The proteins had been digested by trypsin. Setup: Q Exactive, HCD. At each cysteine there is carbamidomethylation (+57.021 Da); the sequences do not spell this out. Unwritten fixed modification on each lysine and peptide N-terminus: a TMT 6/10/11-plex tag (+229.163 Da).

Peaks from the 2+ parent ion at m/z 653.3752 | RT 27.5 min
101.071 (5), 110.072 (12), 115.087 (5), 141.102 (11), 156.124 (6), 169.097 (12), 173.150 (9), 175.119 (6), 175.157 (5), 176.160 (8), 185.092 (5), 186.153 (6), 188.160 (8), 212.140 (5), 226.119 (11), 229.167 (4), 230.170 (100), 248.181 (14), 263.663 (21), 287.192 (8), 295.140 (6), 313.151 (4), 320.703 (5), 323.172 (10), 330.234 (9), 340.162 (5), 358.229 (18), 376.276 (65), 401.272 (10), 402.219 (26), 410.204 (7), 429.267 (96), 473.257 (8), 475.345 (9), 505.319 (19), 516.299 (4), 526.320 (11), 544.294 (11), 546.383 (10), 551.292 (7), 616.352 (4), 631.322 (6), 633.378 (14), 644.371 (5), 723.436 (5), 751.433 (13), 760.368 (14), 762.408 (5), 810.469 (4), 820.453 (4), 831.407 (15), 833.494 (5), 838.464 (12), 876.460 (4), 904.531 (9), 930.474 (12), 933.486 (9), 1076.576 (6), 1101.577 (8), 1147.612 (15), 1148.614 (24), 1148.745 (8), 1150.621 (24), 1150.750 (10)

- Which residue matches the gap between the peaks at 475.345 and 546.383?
  The gap is 71.038, which matches alanine (A), residue mass 71.037.

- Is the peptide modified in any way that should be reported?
  No, none.

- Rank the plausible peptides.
  GDAASEAVK, near certain

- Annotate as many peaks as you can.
  - y1, 376.28
- y2, 475.35
- y3, 546.38
- y6, 833.49
- y7, 904.53
- b1, 287.19
- b2, 402.22
- b3, 473.26
- b4, 544.29
- b5, 631.32
- b6, 760.37
- b7, 831.41
- b8, 930.47
- a4, 516.30
- precursor-H2O^2, 644.37
- tag ion, 230.17

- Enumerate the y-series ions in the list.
  y1, y2, y3, y6 and y7.

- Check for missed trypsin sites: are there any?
  No, none.